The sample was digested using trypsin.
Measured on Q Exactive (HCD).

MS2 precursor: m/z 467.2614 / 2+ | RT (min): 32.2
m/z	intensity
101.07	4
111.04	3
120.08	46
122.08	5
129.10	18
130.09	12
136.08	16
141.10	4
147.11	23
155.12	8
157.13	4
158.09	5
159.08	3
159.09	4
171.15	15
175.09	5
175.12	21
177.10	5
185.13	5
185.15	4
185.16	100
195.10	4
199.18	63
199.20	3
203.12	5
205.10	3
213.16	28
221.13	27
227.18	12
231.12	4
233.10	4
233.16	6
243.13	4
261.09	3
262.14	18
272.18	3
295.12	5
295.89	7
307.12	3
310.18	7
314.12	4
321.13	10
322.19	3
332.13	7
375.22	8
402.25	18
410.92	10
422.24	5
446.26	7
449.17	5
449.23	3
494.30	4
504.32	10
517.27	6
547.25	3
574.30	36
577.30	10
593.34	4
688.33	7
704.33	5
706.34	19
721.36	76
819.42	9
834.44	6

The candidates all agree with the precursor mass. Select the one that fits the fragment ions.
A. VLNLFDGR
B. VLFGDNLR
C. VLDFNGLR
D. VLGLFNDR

Answer: B
Matching b and y ions: 4 for A, 7 for B, 4 for C and 4 for D.

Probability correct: 0.99
Peak annotations: 175.12 (y1); 402.25 (y3); 517.27 (y4); 574.30 (y5); 721.36 (y6); 834.44 (y7); 213.16 (b2); 158.09 (y1-NH3); 185.16 (a2); 177.10 (int FG-CO); 205.10 (int FG); 120.08 (F immonium)